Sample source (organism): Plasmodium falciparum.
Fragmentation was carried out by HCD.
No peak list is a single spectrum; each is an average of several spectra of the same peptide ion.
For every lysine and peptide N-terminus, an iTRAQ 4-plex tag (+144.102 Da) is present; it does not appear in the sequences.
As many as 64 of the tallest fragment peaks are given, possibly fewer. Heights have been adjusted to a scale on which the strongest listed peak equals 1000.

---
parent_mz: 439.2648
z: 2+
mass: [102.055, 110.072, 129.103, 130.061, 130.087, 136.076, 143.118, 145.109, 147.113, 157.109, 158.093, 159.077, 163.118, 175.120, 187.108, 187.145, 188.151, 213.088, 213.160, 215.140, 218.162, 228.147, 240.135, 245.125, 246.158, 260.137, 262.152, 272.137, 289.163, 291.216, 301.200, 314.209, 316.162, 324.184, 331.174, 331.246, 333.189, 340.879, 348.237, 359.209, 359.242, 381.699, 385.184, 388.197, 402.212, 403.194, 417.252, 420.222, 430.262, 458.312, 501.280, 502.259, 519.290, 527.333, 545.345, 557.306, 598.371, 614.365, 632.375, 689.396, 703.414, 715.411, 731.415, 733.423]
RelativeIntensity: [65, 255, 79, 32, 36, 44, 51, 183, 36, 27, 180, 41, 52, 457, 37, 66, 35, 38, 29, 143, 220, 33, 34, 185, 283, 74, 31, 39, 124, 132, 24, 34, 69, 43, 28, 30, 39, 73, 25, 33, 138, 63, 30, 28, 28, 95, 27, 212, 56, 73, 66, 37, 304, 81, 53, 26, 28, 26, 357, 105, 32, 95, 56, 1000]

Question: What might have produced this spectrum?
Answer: TIVSASR (0.99)

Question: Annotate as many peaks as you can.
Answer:
* 145.109 = cleaved tag
* 157.109 = y1-H2O
* 158.093 = y1-NH3
* 159.077 = internal-SA
* 175.120 = y1
* 187.108 = internal-VS
* 213.160 = internal-IV
* 218.162 = a1
* 245.125 = y2-NH3
* 246.158 = b1
* 262.152 = y2
* 316.162 = y3-NH3
* 331.246 = a2
* 333.189 = y3
* 359.242 = b2
* 402.212 = y4-H2O
* 403.194 = y4-NH3
* 420.222 = y4
* 430.262 = precursor-H2O 2+
* 458.312 = b3
* 501.280 = y5-H2O
* 502.259 = y5-NH3
* 519.290 = y5
* 527.333 = b4-H2O
* 545.345 = b4
* 598.371 = b5-H2O
* 614.365 = y6-H2O
* 632.375 = y6
* 703.414 = b6

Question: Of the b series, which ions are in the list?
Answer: b1, b2, b3, b4 and b6.